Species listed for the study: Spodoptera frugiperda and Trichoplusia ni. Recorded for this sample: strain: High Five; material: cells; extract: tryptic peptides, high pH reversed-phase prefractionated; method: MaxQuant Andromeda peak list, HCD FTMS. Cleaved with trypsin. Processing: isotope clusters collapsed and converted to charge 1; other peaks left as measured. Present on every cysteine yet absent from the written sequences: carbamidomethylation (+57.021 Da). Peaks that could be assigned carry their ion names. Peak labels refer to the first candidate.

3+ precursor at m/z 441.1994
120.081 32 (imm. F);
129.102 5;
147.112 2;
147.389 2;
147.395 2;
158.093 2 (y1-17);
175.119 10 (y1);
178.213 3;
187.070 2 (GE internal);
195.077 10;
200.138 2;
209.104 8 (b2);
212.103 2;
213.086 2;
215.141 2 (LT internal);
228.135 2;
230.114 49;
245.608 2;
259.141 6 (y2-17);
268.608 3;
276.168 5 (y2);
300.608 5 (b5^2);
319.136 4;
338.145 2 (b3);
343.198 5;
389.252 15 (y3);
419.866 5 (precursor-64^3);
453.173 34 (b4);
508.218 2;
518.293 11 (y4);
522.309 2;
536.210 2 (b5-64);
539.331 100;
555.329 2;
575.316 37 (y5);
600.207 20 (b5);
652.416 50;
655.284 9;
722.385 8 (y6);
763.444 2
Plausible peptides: {"HAEDM[+15.9949]FGELTR": 0.99}
Modifications: oxidation on M5; Molecular formula: C55H84N16O20S; Monoisotopic mass: 1320.5769 Da; Bond coverage: 9 of 10; Measured neutral mass: 1320.576 Da; Stretches of unproven order: H1-A2